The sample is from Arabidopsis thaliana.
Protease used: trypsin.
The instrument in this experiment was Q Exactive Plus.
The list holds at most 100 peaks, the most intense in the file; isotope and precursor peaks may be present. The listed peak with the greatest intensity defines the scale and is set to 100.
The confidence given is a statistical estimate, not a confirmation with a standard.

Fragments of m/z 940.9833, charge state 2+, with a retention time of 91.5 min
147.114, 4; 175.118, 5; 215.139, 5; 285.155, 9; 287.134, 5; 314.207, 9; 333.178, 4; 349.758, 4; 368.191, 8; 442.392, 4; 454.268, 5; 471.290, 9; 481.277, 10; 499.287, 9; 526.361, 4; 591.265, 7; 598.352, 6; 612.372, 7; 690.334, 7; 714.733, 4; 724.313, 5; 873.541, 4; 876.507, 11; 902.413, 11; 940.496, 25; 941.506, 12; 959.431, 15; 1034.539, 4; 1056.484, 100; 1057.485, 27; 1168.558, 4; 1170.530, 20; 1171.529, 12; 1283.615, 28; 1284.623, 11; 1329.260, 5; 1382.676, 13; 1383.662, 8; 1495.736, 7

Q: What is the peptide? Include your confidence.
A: VGQTLVLNPGPDVEEGEK, firm

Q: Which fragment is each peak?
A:
  147.11 y1
  215.14 int TL
  285.16 b3
  287.13 int GQT
  314.21 int TLV
  333.18 y3
  368.19 b4-H2O
  471.29 a5
  481.28 b5-H2O
  499.29 b5
  591.27 y5
  598.35 b6
  690.33 y6
  902.41 y8
  959.43 y9
  1056.48 y10
  1057.49 y10 M+1
  1170.53 y11
  1171.53 y11 M+1
  1283.62 y12
  1284.62 y12 M+1
  1382.68 y13
  1495.74 y14